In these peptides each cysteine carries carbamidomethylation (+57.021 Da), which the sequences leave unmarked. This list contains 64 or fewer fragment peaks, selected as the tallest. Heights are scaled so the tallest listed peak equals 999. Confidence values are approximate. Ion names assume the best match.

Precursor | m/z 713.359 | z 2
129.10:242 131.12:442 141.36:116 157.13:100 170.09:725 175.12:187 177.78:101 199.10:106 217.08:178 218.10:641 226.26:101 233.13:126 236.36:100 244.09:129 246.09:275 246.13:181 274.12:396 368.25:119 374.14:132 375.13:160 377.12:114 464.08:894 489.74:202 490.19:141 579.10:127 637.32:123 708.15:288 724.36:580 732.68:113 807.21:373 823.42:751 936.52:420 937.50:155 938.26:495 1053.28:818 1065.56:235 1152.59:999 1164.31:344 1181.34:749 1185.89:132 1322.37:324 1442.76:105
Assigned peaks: 175.12: y1 | 246.13: a2 | 274.12: b2 | 490.19: b4 | 637.32: y5 | 724.36: y6 | 823.42: y7 | 936.52: y8 | 1065.56: y9 | 1152.59: y10
First choice: LCSEIVSSEVFR, secure, 99%
Modifications: only the fixed ones | Theoretical neutral mass: 1424.6970 Da | Matched intensity: 31% | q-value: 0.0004 | Precursor neutral mass: 1424.703 Da | Order not shown by the fragments: L1-C2, S8-F11

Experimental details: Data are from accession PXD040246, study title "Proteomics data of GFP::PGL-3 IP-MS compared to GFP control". Sampled organism(s): Caenorhabditis elegans. Experimental condition: material: embryos; treatment: heat stress (26 °C); extract: GFP-Trap immunoprecipitation. The proteins had been digested by trypsin. Acquisition details: instrument Orbitrap Exploris 480, fragmentation HCD.